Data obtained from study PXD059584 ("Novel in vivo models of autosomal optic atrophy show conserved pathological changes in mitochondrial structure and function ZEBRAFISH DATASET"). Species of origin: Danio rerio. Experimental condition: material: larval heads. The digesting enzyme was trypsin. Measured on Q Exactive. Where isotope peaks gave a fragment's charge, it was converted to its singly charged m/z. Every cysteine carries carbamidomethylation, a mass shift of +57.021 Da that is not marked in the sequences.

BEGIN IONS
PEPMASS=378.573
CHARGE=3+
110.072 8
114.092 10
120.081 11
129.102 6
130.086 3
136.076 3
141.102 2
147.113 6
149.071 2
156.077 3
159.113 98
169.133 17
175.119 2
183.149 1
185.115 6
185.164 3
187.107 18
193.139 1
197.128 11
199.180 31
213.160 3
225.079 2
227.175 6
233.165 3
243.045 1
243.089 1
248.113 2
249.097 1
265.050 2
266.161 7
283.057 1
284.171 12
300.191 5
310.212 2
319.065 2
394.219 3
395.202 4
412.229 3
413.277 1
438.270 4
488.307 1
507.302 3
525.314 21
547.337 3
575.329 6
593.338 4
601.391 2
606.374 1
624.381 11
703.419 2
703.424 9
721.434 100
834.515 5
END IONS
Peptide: SVLLPVLQHK
Certainty: 0.99
Calculated monoisotopic mass: 1132.6968 Da
Matched intensity: 84%
Protein match: PDS5 cohesin-associated factor B (pds5b, A0A0R4IP12)
Residues: 708-717
Peak annotations: 110.072: imm. H | 129.102: y1-H2O | 130.086: y1-NH3 | 147.113: y1 | 159.113: a2 | 169.133: int(PV-CO) | 185.164: int(VL-CO) | 187.107: b2 | 197.128: int(PV) | 199.180: int(LL-CO) | 213.160: int(VL) | 227.175: int(LL) | 266.161: y2-H2O | 284.171: y2 | 300.191: b3 | 310.212: int(LPV) | 394.219: y3-H2O | 395.202: y3-NH3 | 412.229: y3 | 413.277: b4 | 438.270: int(PVLQ) | 507.302: y4-H2O | 525.314: y4 | 575.329: int(PVLQH) | 624.381: y5 | 721.434: y6 | 834.515: y7